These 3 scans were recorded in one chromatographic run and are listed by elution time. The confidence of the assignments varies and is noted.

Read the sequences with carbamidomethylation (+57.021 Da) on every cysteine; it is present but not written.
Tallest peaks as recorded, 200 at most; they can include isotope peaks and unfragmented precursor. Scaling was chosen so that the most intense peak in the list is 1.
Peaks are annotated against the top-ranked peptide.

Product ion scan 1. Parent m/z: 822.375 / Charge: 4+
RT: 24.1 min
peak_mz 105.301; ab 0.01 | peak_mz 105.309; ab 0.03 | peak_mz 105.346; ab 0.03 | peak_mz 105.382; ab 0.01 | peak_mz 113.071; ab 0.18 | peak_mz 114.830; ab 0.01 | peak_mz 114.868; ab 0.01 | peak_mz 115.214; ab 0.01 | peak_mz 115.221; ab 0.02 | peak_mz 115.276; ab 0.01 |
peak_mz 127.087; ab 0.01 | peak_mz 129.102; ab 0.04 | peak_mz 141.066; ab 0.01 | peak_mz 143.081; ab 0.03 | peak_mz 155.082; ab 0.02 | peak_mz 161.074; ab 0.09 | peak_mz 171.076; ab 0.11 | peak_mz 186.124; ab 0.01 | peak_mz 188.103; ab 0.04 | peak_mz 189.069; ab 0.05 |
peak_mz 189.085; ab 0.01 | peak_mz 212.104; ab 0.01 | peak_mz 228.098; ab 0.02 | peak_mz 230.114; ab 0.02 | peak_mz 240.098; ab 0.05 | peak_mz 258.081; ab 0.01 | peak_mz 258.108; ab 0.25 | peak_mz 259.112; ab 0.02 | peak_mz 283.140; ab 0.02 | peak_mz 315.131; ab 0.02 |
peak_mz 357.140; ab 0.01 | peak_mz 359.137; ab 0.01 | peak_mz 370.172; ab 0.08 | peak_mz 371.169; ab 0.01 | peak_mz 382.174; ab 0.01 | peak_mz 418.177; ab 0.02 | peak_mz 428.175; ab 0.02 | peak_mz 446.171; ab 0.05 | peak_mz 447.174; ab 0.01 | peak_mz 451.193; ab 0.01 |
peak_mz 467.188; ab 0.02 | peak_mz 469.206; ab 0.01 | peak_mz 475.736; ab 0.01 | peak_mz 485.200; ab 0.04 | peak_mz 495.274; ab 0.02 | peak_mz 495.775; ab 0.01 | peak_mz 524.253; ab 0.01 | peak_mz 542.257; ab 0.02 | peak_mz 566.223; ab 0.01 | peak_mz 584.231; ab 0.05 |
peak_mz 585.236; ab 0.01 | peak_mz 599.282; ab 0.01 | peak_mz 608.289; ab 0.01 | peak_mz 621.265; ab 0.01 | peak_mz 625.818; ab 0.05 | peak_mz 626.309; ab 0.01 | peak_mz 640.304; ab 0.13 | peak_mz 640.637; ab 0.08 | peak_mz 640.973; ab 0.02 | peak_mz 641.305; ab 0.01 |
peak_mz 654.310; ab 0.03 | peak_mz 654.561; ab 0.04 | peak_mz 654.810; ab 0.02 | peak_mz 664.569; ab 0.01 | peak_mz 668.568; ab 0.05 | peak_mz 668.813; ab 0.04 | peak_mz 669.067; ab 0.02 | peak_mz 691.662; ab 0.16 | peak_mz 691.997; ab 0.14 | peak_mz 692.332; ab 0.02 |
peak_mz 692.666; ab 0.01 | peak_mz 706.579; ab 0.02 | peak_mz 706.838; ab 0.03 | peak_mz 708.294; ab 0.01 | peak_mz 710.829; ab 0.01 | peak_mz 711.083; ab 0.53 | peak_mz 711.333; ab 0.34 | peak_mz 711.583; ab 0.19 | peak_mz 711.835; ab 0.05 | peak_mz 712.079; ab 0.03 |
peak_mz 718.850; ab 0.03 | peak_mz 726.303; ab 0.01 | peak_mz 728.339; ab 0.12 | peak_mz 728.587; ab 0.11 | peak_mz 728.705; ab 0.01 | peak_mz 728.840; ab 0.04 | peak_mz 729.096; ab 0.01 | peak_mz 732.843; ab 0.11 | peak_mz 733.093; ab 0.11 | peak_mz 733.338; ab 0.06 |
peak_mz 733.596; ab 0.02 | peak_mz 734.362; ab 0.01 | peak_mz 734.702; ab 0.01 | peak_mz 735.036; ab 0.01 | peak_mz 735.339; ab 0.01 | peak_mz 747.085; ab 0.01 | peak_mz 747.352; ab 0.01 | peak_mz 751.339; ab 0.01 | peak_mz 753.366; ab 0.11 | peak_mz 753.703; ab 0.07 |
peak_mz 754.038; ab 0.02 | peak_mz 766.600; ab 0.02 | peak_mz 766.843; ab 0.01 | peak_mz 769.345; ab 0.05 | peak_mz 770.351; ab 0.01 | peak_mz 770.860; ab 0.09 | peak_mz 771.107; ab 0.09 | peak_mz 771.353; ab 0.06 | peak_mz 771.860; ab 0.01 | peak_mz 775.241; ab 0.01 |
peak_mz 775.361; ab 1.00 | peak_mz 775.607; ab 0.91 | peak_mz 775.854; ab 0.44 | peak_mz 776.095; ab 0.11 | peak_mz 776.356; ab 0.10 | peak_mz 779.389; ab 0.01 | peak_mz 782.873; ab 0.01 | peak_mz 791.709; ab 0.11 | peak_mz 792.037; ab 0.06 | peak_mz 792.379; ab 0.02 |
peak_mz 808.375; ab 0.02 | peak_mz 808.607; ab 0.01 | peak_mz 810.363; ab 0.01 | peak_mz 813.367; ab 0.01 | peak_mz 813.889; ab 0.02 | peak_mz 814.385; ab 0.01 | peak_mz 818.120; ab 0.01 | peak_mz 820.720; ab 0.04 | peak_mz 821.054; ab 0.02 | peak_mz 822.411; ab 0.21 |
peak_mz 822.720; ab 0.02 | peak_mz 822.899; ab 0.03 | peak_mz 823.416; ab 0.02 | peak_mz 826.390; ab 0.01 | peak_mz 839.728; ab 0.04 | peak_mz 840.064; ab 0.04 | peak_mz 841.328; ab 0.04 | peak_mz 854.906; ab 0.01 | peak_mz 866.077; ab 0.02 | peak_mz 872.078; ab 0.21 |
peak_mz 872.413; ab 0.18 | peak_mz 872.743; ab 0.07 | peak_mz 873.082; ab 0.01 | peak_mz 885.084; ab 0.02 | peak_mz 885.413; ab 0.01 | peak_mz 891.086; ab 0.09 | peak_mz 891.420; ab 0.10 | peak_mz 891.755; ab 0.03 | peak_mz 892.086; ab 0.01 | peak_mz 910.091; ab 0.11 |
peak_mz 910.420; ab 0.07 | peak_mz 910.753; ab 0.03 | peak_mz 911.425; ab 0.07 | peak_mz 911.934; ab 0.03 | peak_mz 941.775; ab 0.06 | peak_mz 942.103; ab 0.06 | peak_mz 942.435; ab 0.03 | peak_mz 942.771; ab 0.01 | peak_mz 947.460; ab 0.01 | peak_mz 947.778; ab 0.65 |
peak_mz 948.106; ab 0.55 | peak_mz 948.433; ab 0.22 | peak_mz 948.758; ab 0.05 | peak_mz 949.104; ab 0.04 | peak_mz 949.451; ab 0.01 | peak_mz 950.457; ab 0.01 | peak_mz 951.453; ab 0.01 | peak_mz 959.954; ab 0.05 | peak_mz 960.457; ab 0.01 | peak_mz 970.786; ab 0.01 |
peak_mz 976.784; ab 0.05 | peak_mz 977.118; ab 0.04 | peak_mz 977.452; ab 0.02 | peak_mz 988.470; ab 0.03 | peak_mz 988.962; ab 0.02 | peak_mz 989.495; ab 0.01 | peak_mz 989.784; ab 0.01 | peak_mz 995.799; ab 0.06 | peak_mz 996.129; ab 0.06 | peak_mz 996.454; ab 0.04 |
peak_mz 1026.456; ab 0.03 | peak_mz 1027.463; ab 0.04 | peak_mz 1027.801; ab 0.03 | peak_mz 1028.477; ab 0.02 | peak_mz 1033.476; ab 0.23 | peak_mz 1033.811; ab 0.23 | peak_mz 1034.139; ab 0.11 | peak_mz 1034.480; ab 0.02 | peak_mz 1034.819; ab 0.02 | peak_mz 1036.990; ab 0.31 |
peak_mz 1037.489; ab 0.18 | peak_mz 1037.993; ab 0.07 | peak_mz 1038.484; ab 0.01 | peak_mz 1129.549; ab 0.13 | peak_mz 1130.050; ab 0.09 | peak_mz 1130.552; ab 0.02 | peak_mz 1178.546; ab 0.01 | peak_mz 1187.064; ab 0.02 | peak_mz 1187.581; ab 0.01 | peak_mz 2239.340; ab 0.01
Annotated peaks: 950.457 -> y10, 475.736 -> y10^2, 625.818 -> y13^2 +SGR, 718.850 -> y15^2 +GE, 782.873 -> y16^2 +Q, 826.390 -> y17^2 +S, 854.906 -> y18^2 +G, 911.425 -> y19^2 +P[+15.9949], 959.954 -> y20^2 +P, 640.304 -> y20^3, 988.470 -> y21^2 +G, 1036.990 -> y22^2 +P, 691.662 -> y22^3, 734.362 -> y23^3 +K, 1129.549 -> y24^2 +G, 753.366 -> y24^3, 1187.064 -> y25^2 +D, 791.709 -> y25^3, 820.720 -> y26^3 +S, 839.728 -> y27^3 +G, 872.078 -> y28^3 +P, 891.086 -> y29^3 +G, 910.091 -> y30^3 +G, 947.778 -> y31^3 +P[+15.9949], 976.784 -> y32^3 +S, 995.799 -> y33^3 +G, 1033.476 -> y34^3 +P[+15.9949], 775.361 -> y34^4, 189.069 -> b2 +GM, 359.137 -> b4 +P[+15.9949]G, 446.171 -> b5 +S, 1178.546 -> y25-17^2, 161.074 -> a2, 418.177 -> a5, 818.120 -> p-17^4, 212.104 -> int(GGP), 228.098 -> int(P[+15.9949]GG), 240.098 -> int(P[+15.9949]GS-18), 258.108 -> int(P[+15.9949]GS), 315.131 -> int(QGE), 357.140 -> int(PGSD), 382.174 -> int(P[+15.9949]GGPG), 428.175 -> int(P[+15.9949]GSP[+15.9949]G), 469.206 -> int(P[+15.9949]GGPGS), 485.200 -> int(P[+15.9949]GSP[+15.9949]GG), 542.257 -> int(PGSDGK), 259.112 -> int(P[+15.9949]GS) iso1, 447.174 -> b5 iso1, 640.637 -> y20^3 iso1, 640.973 -> y20^3 iso2, 641.305 -> y20^3 iso3, 691.997 -> y22^3 iso1, 692.332 -> y22^3 iso2, 692.666 -> y22^3 iso3, 734.702 -> y23^3 iso1, 735.036 -> y23^3 iso2, 753.703 -> y24^3 iso1, 754.038 -> y24^3 iso2, 775.607 -> y34^4 iso1, 775.854 -> y34^4 iso2, 792.037 -> y25^3 iso1, 792.379 -> y25^3 iso2, 821.054 -> y26^3 iso1, 840.064 -> y27^3 iso1, 872.413 -> y28^3 iso1, 872.743 -> y28^3 iso2, 873.082 -> y28^3 iso3, 891.420 -> y29^3 iso1, 891.755 -> y29^3 iso2, 892.086 -> y29^3 iso3, 910.420 -> y30^3 iso1, 910.753 -> y30^3 iso2, 911.934 -> y19^2 iso1, 948.106 -> y31^3 iso1, 948.433 -> y31^3 iso2, 951.453 -> y10 iso1, 960.457 -> y20^2 iso1, 977.118 -> y32^3 iso1, 977.452 -> y32^3 iso2, 996.129 -> y33^3 iso1, 1033.811 -> y34^3 iso1, 1034.139 -> y34^3 iso2, 1034.480 -> y34^3 iso3, 1037.489 -> y22^2 iso1, 1037.993 -> y22^2 iso2, 1130.050 -> y24^2 iso1, 1130.552 -> y24^2 iso2
Leading candidate: GMP[+15.9949]GSP[+15.9949]GGPGSDGKPGPP[+15.9949]GSQGESGRP[+15.9949]GPP[+15.9949]GPSGPR - uncertain

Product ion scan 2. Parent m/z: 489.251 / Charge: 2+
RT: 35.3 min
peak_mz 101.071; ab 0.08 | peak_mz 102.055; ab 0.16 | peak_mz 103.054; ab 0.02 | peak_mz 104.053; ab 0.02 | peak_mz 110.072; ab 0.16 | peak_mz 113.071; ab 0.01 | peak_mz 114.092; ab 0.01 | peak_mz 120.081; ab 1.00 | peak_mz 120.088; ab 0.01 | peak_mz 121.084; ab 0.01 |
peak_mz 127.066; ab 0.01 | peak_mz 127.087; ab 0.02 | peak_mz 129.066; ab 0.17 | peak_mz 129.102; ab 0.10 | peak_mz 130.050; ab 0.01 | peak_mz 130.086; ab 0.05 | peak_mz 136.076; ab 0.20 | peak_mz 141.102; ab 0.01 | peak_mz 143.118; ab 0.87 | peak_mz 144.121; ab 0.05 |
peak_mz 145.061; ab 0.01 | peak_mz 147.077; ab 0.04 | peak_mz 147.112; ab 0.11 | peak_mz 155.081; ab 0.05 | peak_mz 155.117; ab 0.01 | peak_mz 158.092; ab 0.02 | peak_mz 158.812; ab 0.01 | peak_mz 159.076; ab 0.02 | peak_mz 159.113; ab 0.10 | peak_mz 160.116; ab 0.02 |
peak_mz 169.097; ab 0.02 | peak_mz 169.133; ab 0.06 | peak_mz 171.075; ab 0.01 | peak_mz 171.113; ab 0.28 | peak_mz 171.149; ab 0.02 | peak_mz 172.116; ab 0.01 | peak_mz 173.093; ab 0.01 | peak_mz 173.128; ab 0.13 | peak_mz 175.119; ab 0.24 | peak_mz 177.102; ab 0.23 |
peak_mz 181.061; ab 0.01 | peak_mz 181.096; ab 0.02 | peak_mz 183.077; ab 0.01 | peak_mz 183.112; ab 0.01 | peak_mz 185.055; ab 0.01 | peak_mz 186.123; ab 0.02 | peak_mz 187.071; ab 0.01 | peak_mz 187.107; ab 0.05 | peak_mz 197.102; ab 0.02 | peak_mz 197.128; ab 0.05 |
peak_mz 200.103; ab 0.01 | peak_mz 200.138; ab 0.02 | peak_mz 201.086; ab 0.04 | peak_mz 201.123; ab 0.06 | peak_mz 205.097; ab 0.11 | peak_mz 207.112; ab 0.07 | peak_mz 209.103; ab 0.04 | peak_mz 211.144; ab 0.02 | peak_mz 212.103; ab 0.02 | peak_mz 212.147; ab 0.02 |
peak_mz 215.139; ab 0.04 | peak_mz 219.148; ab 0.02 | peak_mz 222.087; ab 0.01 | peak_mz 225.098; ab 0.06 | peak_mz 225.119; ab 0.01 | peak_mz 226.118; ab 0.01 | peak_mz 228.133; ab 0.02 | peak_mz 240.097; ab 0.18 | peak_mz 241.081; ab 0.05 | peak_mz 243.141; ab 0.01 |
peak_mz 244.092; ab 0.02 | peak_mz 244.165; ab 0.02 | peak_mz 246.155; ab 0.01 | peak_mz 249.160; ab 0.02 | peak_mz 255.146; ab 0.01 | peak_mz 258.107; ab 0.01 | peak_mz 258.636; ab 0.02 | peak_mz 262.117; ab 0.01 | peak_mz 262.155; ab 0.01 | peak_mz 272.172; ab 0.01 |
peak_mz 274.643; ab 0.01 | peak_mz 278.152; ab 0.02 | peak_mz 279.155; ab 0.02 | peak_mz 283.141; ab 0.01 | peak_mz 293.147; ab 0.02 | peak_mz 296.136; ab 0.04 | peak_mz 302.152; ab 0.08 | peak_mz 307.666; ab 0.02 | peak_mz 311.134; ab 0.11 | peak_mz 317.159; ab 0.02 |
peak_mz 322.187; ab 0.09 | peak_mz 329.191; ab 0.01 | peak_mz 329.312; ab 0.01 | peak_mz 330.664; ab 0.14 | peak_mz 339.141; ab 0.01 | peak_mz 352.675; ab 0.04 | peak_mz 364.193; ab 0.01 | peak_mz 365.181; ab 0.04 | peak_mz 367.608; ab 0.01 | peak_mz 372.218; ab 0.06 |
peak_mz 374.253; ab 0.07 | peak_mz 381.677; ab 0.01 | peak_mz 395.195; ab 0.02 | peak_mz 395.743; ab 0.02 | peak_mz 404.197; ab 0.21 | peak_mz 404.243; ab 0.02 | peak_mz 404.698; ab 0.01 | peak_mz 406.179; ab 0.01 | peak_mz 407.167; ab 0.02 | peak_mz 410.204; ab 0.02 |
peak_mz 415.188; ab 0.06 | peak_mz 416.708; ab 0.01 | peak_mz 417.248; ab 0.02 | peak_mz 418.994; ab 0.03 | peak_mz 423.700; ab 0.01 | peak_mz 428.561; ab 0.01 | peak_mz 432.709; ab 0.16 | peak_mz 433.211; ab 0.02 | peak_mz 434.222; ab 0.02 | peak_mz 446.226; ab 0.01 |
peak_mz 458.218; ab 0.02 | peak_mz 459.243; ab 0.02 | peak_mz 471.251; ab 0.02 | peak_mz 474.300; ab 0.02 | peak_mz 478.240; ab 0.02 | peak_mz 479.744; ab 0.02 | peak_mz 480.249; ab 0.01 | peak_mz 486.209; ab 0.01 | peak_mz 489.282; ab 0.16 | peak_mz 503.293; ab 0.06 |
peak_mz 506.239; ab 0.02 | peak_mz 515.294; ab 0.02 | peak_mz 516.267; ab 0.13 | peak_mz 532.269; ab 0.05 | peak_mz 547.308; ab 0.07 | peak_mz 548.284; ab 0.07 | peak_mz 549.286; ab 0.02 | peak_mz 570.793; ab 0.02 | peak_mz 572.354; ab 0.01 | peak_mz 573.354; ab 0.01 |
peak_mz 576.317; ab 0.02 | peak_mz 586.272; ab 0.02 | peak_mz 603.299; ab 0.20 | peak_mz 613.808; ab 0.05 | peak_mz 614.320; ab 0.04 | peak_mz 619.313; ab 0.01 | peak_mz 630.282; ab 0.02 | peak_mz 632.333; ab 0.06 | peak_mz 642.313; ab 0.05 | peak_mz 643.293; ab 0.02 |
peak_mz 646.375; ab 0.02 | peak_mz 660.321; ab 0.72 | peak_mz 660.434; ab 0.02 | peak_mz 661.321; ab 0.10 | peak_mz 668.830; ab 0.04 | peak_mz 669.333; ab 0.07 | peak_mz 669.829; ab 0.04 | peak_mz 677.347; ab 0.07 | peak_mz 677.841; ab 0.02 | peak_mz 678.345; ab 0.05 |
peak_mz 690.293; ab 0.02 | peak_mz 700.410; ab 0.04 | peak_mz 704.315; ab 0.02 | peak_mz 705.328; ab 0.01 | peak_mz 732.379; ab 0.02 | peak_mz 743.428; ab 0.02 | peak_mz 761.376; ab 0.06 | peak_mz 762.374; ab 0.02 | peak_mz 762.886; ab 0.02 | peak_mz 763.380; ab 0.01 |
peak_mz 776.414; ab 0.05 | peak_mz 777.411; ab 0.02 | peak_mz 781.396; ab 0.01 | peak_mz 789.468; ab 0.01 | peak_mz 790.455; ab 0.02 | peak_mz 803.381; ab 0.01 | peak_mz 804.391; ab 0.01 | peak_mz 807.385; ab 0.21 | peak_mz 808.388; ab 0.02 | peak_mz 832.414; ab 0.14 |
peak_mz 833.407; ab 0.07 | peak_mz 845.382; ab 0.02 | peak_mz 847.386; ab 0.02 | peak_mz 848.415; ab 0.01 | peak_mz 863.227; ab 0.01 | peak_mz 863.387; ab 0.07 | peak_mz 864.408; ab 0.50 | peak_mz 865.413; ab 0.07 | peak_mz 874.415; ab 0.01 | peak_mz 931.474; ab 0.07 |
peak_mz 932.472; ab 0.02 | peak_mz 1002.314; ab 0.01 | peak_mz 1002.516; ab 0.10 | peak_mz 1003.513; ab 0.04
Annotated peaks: 175.119 -> y1 +R, 322.187 -> y2 +F, 459.243 -> y3 +H, 516.267 -> y4 +G, 258.636 -> y4^2, 603.299 -> y5 +S, 302.152 -> y5^2, 660.321 -> y6 +G, 330.664 -> y6^2, 807.385 -> y7 +F, 404.197 -> y7^2, 864.408 -> y8 +G, 432.709 -> y8^2, 171.113 -> b2 +LG, 803.381 -> b8, 158.092 -> y1-17, 586.272 -> y5-17, 293.147 -> y5-18^2, 642.313 -> y6-18, 643.293 -> y6-17, 395.195 -> y7-18^2, 847.386 -> y8-17, 423.700 -> y8-18^2, 143.118 -> a2, 145.061 -> int(GS), 177.102 -> int(GF-28), 205.097 -> int(GF), 262.117 -> int(GFG), 339.141 -> int(GSGH), 110.072 -> imm H, 120.081 -> imm F, 121.084 -> imm F iso1, 144.121 -> a2 iso1, 172.116 -> b2 iso1, 404.698 -> y7^2 iso1, 433.211 -> y8^2 iso1, 661.321 -> y6 iso1, 804.391 -> b8 iso1, 808.388 -> y7 iso1, 865.413 -> y8 iso1
Leading candidate: LGFGSGHFR - secure
Elemental formula: C45H64N14O11 | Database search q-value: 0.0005 | Source protein: Fibronectin (FN1, P02751) | Termini: one end was not made by the enzyme

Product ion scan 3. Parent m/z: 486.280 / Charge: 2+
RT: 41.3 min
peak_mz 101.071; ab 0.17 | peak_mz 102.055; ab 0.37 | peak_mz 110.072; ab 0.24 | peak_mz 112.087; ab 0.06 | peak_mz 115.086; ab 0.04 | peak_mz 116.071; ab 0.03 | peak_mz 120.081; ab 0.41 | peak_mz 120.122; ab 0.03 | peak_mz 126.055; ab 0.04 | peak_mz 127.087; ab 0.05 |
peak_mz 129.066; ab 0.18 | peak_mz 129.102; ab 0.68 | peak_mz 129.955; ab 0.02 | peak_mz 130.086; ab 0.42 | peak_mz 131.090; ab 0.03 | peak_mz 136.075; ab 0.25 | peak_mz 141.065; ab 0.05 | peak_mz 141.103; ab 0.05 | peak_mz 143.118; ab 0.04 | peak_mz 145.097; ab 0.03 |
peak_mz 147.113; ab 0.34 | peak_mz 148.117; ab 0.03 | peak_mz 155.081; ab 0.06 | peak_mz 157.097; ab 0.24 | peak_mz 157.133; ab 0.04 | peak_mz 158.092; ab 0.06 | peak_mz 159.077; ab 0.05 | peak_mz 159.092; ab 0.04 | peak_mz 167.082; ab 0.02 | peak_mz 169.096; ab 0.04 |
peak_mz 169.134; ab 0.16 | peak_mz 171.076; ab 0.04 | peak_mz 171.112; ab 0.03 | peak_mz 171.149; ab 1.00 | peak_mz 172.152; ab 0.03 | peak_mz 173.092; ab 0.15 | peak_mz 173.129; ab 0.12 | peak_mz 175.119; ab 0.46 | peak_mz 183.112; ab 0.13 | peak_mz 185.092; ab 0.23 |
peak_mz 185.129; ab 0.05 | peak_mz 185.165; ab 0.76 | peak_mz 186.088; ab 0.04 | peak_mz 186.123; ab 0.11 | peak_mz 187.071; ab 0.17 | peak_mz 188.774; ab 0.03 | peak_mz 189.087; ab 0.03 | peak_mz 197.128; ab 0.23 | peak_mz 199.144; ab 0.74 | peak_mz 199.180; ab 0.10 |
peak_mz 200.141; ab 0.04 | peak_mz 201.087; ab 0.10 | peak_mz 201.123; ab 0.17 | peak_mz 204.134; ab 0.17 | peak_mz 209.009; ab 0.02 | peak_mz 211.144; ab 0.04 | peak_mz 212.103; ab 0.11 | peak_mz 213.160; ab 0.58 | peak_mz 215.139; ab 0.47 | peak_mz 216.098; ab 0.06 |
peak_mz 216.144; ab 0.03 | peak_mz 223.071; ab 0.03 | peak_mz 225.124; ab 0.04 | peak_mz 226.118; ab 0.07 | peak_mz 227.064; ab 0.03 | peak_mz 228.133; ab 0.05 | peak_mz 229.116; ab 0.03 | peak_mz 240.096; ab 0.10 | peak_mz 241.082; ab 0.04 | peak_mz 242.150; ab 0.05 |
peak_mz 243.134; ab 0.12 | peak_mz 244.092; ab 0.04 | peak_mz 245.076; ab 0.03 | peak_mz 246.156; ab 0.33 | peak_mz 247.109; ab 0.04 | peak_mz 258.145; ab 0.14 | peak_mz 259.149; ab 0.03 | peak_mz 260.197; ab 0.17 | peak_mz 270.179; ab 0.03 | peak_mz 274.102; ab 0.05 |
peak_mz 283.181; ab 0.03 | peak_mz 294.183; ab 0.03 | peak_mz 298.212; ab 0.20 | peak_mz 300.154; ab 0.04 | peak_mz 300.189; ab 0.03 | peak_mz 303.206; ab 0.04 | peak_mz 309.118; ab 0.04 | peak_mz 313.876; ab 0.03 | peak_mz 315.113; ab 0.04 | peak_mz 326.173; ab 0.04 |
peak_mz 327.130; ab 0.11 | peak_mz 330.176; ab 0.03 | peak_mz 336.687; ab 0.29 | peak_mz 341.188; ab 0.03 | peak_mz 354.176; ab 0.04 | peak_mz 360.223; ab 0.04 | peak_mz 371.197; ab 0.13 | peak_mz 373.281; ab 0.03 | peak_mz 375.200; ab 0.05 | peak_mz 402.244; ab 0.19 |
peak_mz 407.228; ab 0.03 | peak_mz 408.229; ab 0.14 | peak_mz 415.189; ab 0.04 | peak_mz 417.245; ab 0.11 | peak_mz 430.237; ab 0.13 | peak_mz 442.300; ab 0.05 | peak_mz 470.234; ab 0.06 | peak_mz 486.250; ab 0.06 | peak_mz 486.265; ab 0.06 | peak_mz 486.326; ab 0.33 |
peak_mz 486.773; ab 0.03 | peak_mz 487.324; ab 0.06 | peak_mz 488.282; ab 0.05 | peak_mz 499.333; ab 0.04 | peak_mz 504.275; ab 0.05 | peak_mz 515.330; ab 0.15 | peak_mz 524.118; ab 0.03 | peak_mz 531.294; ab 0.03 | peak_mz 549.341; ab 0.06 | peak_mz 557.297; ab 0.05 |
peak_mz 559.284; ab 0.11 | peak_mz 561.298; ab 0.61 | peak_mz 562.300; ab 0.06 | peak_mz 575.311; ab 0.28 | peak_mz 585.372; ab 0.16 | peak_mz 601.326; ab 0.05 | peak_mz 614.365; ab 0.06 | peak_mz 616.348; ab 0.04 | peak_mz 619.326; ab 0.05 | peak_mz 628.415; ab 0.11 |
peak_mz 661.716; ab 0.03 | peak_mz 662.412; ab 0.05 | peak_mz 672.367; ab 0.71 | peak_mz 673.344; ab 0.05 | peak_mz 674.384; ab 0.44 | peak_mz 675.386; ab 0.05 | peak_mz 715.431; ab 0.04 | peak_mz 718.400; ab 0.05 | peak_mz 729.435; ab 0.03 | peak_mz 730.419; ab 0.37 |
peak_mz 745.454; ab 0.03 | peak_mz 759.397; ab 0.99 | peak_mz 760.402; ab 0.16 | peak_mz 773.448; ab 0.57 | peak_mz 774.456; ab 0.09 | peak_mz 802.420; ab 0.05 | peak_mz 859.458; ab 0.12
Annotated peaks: 175.119 -> y1 +R, 246.156 -> y2 +A, 375.200 -> y3 +E, 488.282 -> y4 +L, 575.311 -> y5 +S, 672.367 -> y6 +P, 336.687 -> y6^2, 759.397 -> y7 +S, 213.160 -> b2 +VL, 300.189 -> b3 +S, 158.092 -> y1-17, 557.297 -> y5-18, 371.197 -> y7-18^2, 185.165 -> a2, 102.055 -> imm E, 112.087 -> imm R-17, 760.402 -> y7 iso1
Leading candidate: VLSPSLEAR - secure
Elemental formula: C42H74N12O14 | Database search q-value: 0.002 | Termini: one end was not made by the enzyme

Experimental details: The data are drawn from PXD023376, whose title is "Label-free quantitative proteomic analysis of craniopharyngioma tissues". The sample was sourced from Homo sapiens. Experimental condition: material: tumor tissue; clinical group: papillary craniopharyngioma. Protease: trypsin. For these measurements the instrument was Q Exactive Plus and fragmentation was done by HCD.